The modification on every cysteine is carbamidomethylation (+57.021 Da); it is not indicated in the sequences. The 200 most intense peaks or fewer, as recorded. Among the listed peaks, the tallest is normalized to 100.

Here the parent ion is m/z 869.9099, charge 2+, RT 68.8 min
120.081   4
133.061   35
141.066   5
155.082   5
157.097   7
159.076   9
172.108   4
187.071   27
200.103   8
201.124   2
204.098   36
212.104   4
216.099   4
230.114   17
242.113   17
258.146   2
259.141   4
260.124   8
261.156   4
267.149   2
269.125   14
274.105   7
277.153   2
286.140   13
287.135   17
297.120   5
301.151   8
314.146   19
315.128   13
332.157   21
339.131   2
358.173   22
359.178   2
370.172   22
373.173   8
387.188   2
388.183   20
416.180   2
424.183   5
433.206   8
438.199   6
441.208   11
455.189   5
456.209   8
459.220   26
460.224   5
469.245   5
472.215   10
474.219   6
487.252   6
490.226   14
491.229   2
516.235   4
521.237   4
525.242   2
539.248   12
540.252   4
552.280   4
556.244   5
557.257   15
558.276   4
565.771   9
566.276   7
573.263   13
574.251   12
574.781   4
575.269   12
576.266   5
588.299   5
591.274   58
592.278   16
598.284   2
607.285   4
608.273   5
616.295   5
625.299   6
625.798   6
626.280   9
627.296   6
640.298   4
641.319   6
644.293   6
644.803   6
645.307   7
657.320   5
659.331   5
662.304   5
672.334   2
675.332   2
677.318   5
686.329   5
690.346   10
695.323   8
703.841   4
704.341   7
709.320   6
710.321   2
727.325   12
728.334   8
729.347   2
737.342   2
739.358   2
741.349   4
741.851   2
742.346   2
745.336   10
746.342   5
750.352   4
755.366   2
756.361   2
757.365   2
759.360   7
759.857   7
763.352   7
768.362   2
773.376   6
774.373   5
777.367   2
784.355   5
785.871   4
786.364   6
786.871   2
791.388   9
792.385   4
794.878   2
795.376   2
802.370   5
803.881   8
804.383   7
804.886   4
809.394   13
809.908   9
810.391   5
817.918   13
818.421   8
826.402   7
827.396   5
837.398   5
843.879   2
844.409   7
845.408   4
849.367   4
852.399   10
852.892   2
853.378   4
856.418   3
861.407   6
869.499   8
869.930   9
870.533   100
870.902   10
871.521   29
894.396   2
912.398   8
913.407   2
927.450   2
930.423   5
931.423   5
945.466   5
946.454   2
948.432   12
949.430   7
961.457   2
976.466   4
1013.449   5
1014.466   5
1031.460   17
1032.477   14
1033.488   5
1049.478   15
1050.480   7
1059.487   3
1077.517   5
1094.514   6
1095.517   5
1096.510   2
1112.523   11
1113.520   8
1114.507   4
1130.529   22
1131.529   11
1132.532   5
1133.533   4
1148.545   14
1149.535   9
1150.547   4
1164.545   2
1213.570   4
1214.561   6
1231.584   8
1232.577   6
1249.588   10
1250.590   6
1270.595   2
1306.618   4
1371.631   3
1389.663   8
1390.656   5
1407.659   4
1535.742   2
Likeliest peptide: VGESTTSTGQTVTGTQAN
ID confidence: very strong, 98%
Modified residues: none; Formula: C68H115N21O32; Calculated monoisotopic mass: 1737.8017 Da; Intensity explained: 49%; Bonds covered: 15 of 17; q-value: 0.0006; Measured neutral mass: 1737.805 Da; Peptide ends: one end was not made by the enzyme
Matched peaks: y1 (133.061), internal TG-H2O (141.066), b2 (157.097), internal TG (159.076), internal QA-CO (172.108), y2-NH3 (187.071), internal QA (200.103), internal TV (201.124), y2 (204.098), internal QT-H2O (212.104), internal QT (230.114), internal TGT-H2O (242.113), a3 (258.146), internal TGT (260.124), internal TGQ-H2O (269.125), internal GES (274.105), b3 (286.140), internal TGQ (287.135), internal TQA (301.151), y3-H2O (314.146), y3-NH3 (315.128), y3 (332.157), internal GTQA (358.173), internal GTQA 13C (359.178), b4 (373.173), internal TGQT (388.183), y4-NH3 (416.180), y4 (433.206), b5-H2O (456.209), y5-H2O (472.215), b5 (474.219), y5 (490.226), y5 13C (491.229), b6-H2O (557.257), y6-H2O (573.263), y6-NH3 (574.251), b6 (575.269), y6 (591.274), y6 13C (592.278), b7-H2O (644.293), b7 (662.304), y7-H2O (672.334), y7 (690.346), b8-H2O (745.336), b8-H2O 13C (746.342), b8 (763.352), y8-H2O (773.376), y8-H2O 13C (774.373), y8 (791.388), y8 13C (792.385), p-NH3^2 (861.407), b10-H2O (930.423), b10-H2O 13C (931.423), b10 (948.432), b10 13C (949.430), y10 (976.466), b11-H2O (1031.460), b11 (1049.478), b11 13C (1050.480), y11 (1077.517), b12-H2O (1130.529), b12-H2O 13C (1131.529), b12-H2O 13C2 (1132.532), b12-H2O 13C3 (1133.533), b12 (1148.545), y12 (1164.545), b13-H2O (1231.584), b13-H2O 13C (1232.577), b13 (1249.588), b13 13C (1250.590), b14 (1306.618), b15-H2O (1389.663), b15-H2O 13C (1390.656), b15 (1407.659)

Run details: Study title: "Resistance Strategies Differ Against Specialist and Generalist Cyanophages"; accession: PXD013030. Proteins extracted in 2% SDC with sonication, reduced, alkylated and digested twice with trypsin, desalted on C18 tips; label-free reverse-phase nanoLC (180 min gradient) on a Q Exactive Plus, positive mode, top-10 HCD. The sample: organism: Synechococcus; treatment: cyanophage infection. Digestion enzyme: trypsin. Method used for fragmentation: HCD.